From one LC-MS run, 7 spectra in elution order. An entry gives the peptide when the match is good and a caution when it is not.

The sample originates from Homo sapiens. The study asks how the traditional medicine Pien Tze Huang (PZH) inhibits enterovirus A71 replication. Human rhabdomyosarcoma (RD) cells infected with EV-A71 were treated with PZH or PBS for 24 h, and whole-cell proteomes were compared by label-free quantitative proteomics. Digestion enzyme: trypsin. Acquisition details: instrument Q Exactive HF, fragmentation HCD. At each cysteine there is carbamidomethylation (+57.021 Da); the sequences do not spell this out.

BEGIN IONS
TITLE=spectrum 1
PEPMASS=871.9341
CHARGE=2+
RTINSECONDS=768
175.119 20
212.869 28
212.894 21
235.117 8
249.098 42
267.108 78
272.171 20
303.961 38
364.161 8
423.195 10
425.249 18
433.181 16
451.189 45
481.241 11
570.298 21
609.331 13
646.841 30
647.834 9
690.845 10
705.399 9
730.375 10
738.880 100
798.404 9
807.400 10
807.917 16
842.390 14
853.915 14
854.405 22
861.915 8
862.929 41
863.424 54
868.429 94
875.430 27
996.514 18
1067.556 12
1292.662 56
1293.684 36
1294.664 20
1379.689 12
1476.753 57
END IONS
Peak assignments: 175.119 (y1); 272.171 (y2); 570.298 (y5); 868.429 (y8); 996.514 (y9); 1067.556 (y10); 1292.662 (y12); 646.841 (y12 2+); 1379.689 (y13); 1476.753 (y14); 738.880 (y14 2+); 807.400 (y15 2+); 267.108 (b2); 364.161 (b3); 451.189 (b4); 875.430 (b8); 730.375 (y14-NH3 2+); 798.404 (y15-H2O 2+); 249.098 (b2-H2O); 433.181 (b4-H2O); 423.195 (a4); 862.929 (precursor-H2O 2+); 863.424 (precursor-NH3 2+); 235.117 (int. HP); 425.249 (int. PQAK); 481.241 (int. PSPQA); 609.331 (int. PSPQAK)
Best candidate: [Acetyl]-SHPSPQAKPSNPSNPR
ID confidence: 0.99
Mass error: +2.3 ppm | Protein's organism: Homo sapiens

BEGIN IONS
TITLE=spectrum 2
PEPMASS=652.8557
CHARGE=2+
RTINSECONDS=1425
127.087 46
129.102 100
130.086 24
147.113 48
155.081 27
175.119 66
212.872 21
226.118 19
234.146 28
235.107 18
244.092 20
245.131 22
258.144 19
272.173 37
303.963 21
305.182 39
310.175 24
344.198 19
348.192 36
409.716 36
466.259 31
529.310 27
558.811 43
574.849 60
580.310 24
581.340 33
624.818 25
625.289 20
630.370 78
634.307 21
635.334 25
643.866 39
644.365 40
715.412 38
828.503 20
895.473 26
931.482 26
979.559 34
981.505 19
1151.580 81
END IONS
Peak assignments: 147.113 (y1); 581.340 (y5); 979.559 (y9); 558.811 (y10 2+); 625.289 (b6); 129.102 (y1-H2O); 130.086 (y1-NH3)
Best candidate: STHGLEVPLSHK
ID confidence: 0.90
Mass error: +6.4 ppm | Protein's organism: Homo sapiens

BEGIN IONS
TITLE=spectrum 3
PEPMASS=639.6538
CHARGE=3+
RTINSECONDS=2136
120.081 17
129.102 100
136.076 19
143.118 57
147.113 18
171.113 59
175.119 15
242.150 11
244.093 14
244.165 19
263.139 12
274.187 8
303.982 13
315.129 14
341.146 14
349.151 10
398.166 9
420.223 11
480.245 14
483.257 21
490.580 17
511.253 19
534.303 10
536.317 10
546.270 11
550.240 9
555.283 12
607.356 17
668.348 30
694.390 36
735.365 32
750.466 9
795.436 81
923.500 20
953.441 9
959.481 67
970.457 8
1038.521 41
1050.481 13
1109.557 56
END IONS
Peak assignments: 175.119 (y1); 668.348 (y7); 959.481 (y10); 480.245 (y10 2+); 735.365 (y16 2+); 129.102 (a2); 244.093 (int. GAD); 341.146 (int. PGAD); 398.166 (int. PGADG); 511.253 (int. PGADGI); 120.081 (immonium F)
Best candidate: GVSGFPGADGIPGHPGQGGPR
ID confidence: 0.60

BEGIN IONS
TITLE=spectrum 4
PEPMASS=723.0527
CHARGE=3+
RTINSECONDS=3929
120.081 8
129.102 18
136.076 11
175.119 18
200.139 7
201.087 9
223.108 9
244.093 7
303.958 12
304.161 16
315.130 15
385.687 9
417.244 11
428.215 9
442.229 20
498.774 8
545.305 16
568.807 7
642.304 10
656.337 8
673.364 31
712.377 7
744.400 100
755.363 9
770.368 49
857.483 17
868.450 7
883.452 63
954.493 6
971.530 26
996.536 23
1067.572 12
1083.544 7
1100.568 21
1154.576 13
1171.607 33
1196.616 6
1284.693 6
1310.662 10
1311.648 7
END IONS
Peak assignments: 175.119 (y1); 1067.572 (y11); 712.377 (y15 2+); 971.530 (y20 2+); 744.400 (b8); 1100.568 (b12); 1083.544 (b12-NH3); 883.452 (b20-NH3 2+); 428.215 (int. PATSA)
Best candidate: AGPPGAHRSPATSAGPELAGLPR
ID confidence: 0.60

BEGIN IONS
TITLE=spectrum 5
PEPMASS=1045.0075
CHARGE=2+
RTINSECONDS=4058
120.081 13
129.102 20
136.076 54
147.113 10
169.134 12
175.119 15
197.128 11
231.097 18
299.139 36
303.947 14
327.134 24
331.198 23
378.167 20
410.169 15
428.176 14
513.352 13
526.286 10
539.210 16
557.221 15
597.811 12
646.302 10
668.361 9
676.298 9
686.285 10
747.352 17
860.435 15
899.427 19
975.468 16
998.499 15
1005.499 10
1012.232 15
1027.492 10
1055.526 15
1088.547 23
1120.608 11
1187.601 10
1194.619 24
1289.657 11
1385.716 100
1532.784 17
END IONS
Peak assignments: 147.113 (y1); 331.198 (y3); 646.302 (y6); 747.352 (y7); 860.435 (y8); 975.468 (y9); 1088.547 (y10); 1385.716 (y13); 1532.784 (y14); 327.134 (b2); 428.176 (b3); 557.221 (b4); 129.102 (y1-H2O); 410.169 (b3-H2O); 539.210 (b4-H2O); 686.285 (b5-H2O); 299.139 (a2); 231.097 (int. TE); 378.167 (int. TEF); 526.286 (int. PTVLD); 120.081 (immonium F); 136.076 (immonium Y)
Best candidate: YYTEFPTVLDITAEDPSK
ID confidence: 0.99
Mass error: +3.1 ppm | Protein's organism: Homo sapiens

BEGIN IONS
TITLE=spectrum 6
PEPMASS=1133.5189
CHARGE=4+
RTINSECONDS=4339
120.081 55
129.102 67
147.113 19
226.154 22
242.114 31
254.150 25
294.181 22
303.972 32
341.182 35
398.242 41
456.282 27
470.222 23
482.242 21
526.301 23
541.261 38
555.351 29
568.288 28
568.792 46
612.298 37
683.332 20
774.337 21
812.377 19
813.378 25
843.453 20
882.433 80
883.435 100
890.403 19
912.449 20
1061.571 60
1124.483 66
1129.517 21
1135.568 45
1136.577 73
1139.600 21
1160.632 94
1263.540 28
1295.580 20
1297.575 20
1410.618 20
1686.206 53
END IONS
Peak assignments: 147.113 (y1); 294.181 (y2); 482.242 (y4); 890.403 (y7); 1295.580 (y10); 1410.618 (y11); 774.337 (y12 2+); 1686.206 (y27 2+); 1124.483 (y27 3+); 456.282 (b4); 555.351 (b5); 843.453 (b8); 1061.571 (b10); 1160.632 (b11); 882.433 (b16 2+); 129.102 (y1-H2O); 120.081 (immonium F)
Best candidate: KVLDVSNSFAVPFDEDDKDDSVWFLDHDYLENMYGMFK
ID confidence: 0.90
Mass error: +2.6 ppm | Protein's organism: Homo sapiens

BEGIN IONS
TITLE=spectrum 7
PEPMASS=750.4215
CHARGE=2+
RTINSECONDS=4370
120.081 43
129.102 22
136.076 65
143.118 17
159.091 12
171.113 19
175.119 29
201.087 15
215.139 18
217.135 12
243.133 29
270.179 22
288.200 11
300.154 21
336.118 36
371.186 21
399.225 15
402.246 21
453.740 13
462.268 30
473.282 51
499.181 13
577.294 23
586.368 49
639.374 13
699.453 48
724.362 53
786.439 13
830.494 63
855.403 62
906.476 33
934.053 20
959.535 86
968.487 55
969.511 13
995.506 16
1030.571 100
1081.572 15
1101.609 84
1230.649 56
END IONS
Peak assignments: 175.119 (y1); 288.200 (y2); 402.246 (y3); 473.282 (y4); 586.368 (y5); 699.453 (y6); 830.494 (y7); 959.535 (y8); 1030.571 (y9); 1101.609 (y10); 1230.649 (y11); 270.179 (b3); 399.225 (b4); 129.102 (a2); 143.118 (int. GI-CO); 171.113 (int. GI); 201.087 (int. EA); 215.139 (int. IE-CO); 243.133 (int. IE); 300.154 (int. GIE)
Best candidate: VGIEAAEMLLANLR
ID confidence: 0.99
Mass error: +7.1 ppm | Protein's organism: Homo sapiens